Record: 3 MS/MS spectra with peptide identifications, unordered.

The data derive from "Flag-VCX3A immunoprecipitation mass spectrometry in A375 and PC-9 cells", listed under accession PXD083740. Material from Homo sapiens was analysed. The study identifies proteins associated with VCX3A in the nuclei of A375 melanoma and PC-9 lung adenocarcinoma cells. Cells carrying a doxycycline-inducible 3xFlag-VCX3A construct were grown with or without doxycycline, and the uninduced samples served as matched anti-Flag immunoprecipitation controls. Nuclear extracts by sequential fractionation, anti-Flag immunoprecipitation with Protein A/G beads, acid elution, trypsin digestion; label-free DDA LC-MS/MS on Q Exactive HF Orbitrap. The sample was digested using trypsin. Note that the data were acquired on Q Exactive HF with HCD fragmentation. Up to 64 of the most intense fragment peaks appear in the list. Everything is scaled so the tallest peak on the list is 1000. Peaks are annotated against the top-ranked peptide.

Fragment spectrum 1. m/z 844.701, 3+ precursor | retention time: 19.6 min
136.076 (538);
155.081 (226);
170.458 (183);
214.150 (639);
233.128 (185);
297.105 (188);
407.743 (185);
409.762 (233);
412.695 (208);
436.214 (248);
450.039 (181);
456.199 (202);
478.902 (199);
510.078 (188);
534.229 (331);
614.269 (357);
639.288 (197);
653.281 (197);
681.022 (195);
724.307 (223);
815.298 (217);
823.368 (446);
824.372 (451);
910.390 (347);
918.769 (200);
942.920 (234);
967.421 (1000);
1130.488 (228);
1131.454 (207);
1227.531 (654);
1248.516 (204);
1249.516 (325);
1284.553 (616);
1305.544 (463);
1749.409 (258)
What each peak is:
136.076  immonium Y
155.081  int GP
412.695  b9(2+)
436.214  y4
456.199  b10(2+)
534.229  b12-H2O(2+)
614.269  y12(2+)
639.288  b7
653.281  b14(2+)
724.307  y14(2+)
823.368  y8
824.372  b9
910.390  y9
967.421  y10
1130.488  y11
1227.531  y12
1248.516  b13
1284.553  y13
1305.544  b14
Best match: GRHGSGSGQSSSYGPYGSGSGWSSSR
ID confidence: 90%
Alternative assignments: none in contention
Modifications: none
Calculated mass: 2531.0810 Da
Organism: Homo sapiens

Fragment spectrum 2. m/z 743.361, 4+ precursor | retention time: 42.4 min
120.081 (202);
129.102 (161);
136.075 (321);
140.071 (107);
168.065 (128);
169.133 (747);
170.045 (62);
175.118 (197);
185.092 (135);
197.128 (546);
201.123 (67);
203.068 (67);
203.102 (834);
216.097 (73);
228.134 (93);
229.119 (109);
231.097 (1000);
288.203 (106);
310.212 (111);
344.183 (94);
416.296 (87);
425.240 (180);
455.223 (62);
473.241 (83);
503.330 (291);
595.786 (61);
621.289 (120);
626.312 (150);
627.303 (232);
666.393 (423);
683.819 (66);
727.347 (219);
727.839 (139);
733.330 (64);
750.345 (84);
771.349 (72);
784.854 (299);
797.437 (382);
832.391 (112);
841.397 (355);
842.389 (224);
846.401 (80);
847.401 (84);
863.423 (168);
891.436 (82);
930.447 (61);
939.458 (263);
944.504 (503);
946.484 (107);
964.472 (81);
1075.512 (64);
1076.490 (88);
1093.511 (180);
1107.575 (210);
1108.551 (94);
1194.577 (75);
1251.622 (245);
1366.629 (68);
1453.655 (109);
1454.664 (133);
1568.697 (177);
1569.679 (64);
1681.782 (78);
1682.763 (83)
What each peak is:
120.081  immonium F
136.075  immonium Y
169.133  int PV-CO
175.118  y1
197.128  int PV
201.123  int LD-CO
203.068  int DS
203.102  a2
216.097  int NT
228.134  int LN
229.119  int LD
231.097  b2
288.203  y2
310.212  int PVL
344.183  b3
416.296  y3
425.240  int PVLD
503.330  y4
595.786  b10(2+)
621.289  b5
626.312  y10(2+)
666.393  y5
683.819  y11(2+)
727.347  y12(2+)
784.854  y13(2+)
797.437  y6
832.391  y14-H2O(2+)
841.397  y14(2+)
846.401  b7-NH3
847.401  b7-NH3 iso1
863.423  b7
930.447  y16-H2O(2+)
939.458  y16(2+)
944.504  y7
964.472  b8
1075.512  b9-H2O
1076.490  b9-NH3
1093.511  b9
1107.575  y8
1194.577  y9
1251.622  y10
1366.629  y11
1453.655  y12
1454.664  y12 iso1
1568.697  y13
1681.782  y14
Best match: TELNYKNTEPVLDSDGSYFMYSKLR
ID confidence: 99%
Alternative assignments: none in contention
Modifications: none
Calculated mass: 2969.4117 Da

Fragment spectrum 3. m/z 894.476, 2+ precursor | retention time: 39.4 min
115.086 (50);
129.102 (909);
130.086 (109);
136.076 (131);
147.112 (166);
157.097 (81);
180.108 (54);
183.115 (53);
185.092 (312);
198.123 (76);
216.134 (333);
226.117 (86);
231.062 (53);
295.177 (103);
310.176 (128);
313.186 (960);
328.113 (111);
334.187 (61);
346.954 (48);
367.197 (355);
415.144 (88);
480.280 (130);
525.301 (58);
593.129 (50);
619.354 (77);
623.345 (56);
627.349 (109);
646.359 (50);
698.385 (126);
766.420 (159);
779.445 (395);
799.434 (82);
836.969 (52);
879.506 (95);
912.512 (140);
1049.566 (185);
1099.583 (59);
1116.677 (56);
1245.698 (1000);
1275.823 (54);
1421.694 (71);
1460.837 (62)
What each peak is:
129.102  y1-H2O
130.086  y1-NH3
136.076  immonium Y
147.112  y1
157.097  int PS-CO
185.092  int PS
198.123  int SK-H2O
216.134  int SK
231.062  b2
295.177  int PSK-H2O
310.176  y2
313.186  int PSK
328.113  b3
334.187  int PVH
367.197  y3
415.144  b4
480.280  y4
619.354  int PVHLTA
623.345  y11(2+)
627.349  y5
698.385  y6
779.445  y14(2+)
799.434  y7
912.512  y8
1049.566  y9
1245.698  y11
1460.837  y13
Best match: DDPSKPVHLTAFLGYK
ID confidence: 90%
Alternative assignments: none in contention
Modifications: none
Calculated mass: 1786.9254 Da
Organism: Homo sapiens